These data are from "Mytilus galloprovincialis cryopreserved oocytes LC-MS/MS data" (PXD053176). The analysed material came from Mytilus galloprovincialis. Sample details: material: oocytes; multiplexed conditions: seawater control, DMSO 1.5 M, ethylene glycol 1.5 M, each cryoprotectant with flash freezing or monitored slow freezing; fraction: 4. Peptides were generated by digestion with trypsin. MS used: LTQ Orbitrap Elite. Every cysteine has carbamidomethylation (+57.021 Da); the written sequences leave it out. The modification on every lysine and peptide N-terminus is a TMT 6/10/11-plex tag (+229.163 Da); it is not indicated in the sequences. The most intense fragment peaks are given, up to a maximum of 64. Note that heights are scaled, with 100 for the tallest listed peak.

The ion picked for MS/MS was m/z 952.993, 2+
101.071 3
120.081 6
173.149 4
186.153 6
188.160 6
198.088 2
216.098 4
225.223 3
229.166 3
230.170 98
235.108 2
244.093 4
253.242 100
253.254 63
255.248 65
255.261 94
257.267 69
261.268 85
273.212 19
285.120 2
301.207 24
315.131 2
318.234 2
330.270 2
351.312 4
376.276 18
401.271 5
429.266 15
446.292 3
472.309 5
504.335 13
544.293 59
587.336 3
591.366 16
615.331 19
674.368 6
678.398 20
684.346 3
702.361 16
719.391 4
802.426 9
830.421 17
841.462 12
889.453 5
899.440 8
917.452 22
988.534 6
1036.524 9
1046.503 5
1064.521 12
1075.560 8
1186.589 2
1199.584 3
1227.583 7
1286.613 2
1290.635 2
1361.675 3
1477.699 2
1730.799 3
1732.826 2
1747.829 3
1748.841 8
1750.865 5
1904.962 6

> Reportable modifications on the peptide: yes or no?
No, nothing to report.

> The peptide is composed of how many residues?
Its length is 13 residues.

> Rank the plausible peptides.
AQDASQSFYSSQK (near certain, 99%)

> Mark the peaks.
cleaved tag (230.17), b3 (544.29), b1 (301.21), b7 (917.45), y4 (678.40), b4 (615.33), a1 (273.21), y1 (376.28), b6 (830.42), y3 (591.37), b5 (702.36), b2 (429.27), y2 (504.34), y5 (841.46), b8 (1064.52), a6 (802.43), a8 (1036.52), y7 (1075.56), b7-H2O (899.44), b9 (1227.58), y6 (988.53), a5 (674.37), Imm-F (120.08), a2 (401.27), b8-H2O (1046.50), a7 (889.45), Imm-Q (101.07), a9 (1199.58), a4 (587.34), b5-H2O (684.35), y8-NH3 (1186.59), internal QDA (315.13)

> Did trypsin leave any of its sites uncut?
Count: 0.

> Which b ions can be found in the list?
b1, b2, b3, b4, b5, b6, b7, b8 and b9.